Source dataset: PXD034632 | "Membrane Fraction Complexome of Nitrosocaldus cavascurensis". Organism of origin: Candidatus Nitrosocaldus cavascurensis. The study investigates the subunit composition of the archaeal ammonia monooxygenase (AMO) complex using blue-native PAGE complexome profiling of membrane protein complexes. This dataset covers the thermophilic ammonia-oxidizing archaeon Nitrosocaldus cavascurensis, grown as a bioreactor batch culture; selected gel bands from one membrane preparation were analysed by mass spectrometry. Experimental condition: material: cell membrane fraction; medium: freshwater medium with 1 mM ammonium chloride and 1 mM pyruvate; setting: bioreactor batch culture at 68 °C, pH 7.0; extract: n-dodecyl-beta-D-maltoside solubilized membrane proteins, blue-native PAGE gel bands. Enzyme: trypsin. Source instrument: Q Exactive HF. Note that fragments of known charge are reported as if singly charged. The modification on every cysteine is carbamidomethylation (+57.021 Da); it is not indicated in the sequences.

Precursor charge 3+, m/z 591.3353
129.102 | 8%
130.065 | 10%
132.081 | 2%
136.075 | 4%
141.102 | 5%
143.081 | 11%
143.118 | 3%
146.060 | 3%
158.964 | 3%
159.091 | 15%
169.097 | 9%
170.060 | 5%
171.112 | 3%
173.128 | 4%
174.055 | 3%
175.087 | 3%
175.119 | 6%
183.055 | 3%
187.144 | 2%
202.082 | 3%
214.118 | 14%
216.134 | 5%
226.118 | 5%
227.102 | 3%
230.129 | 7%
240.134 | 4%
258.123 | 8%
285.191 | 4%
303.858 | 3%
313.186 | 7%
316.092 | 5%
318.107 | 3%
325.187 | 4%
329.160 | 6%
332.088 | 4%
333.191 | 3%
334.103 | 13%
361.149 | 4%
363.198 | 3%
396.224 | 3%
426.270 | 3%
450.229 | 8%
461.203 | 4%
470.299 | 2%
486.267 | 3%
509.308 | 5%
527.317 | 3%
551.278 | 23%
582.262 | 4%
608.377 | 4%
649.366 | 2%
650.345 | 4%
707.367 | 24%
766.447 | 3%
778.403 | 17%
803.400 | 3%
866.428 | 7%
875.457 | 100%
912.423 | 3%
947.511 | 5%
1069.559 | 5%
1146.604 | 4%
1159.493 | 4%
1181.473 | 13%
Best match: AAAVLTVGTLPAGVTSTSR (confidence 0.99)
Precursor mass error: +0.1 ppm; Intensity explained: 58%; Bonds covered: 14 of 18; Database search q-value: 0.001; Neutral mass: 1770.984 Da; Residues the ladder does not order: G8-L10, T17-S18
Marked peaks:
129.102 | 8% "unknown"
130.065 | 10% "unknown"
132.081 | 2% "unknown"
136.075 | 4% "unknown"
141.102 | 5% "internal PA-CO"
143.081 | 11% "b2"
143.118 | 3% "internal AV-CO"
146.060 | 3% "unknown"
158.964 | 3% "unknown"
159.091 | 15% "unknown"
169.097 | 9% "internal PA"
170.060 | 5% "unknown"
171.112 | 3% "internal AV"
173.128 | 4% "unknown"
174.055 | 3% "unknown"
175.087 | 3% "unknown"
175.119 | 6% "y1"
183.055 | 3% "unknown"
187.144 | 2% "unknown"
202.082 | 3% "unknown"
214.118 | 14% "b3"
216.134 | 5% "unknown"
226.118 | 5% "internal PAG"
227.102 | 3% "unknown"
230.129 | 7% "unknown"
240.134 | 4% "unknown"
258.123 | 8% "unknown"
285.191 | 4% "a4"
303.858 | 3% "unknown"
313.186 | 7% "b4"
316.092 | 5% "unknown"
318.107 | 3% "unknown"
325.187 | 4% "internal PAGV"
329.160 | 6% "unknown"
332.088 | 4% "unknown"
333.191 | 3% "unknown"
334.103 | 13% "unknown"
361.149 | 4% "unknown"
363.198 | 3% "y3"
396.224 | 3% "unknown"
426.270 | 3% "b5"
450.229 | 8% "y4"
461.203 | 4% "unknown"
470.299 | 2% "unknown"
486.267 | 3% "unknown"
509.308 | 5% "b6-H2O"
527.317 | 3% "b6"
551.278 | 23% "y5"
582.262 | 4% "unknown"
608.377 | 4% "b7-H2O"
649.366 | 2% "unknown"
650.345 | 4% "y6"
707.367 | 24% "y7"
766.447 | 3% "b9-H2O"
778.403 | 17% "y8"
803.400 | 3% "unknown"
866.428 | 7% "unknown"
875.457 | 100% "y9"
912.423 | 3% "unknown"
947.511 | 5% "unknown"
1069.559 | 5% "unknown"
1146.604 | 4% "y12"
1159.493 | 4% "unknown"
1181.473 | 13% "unknown"